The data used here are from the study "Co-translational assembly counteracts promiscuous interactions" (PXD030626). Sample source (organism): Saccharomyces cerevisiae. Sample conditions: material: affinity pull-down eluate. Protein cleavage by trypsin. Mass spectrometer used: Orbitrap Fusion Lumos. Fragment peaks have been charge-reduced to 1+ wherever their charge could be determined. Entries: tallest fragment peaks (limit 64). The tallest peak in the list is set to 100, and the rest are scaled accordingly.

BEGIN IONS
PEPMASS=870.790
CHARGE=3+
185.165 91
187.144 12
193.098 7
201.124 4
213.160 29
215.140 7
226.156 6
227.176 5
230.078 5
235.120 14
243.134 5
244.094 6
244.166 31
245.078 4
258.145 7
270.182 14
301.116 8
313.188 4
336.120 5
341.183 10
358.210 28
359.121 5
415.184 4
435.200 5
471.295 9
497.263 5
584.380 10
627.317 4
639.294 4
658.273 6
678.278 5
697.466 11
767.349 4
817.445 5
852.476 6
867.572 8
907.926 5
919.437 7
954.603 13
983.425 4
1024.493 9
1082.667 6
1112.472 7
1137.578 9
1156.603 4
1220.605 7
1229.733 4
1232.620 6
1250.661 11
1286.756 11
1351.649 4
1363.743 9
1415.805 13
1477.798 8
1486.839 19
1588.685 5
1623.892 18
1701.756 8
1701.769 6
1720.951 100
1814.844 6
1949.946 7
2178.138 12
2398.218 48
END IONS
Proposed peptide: VIGYDENVPHAEGFQSGILLINPK, 99%
Elemental formula: C119H184N30O36
Share of listed intensity explained: 73%
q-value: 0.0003
Protein: Protein CFT1 (CFT1, Q06632)
Organism: Saccharomyces cerevisiae
Observed mass: 2609.348 Da
Peak annotations: 1720.951 y16+, 185.165 a2+, 2398.218 y22+, 244.166 y2+, 213.160 b2+, 358.210 y3+, 1486.839 y14+, 1623.892 y15+, 235.120 int. PH, 270.182 b3+, 1415.805 y13+, 954.603 y9+, 2178.138 y20+, 697.466 y6+, 1286.756 y12+, 341.183 y3-NH3+, 584.380 y5+, 471.295 y4+, 867.572 y8+, 258.145 int. SGI, 1082.667 y10+, 226.156 y2-H2O+, 852.476 y16-NH3++, 244.094 int. EN, 435.200 int. PHAE, 336.120 int. GYD, 227.176 int. IL, 359.121 int. DEN, 245.078 int. DE, 1229.733 y11+, 639.294 int. PHAEGF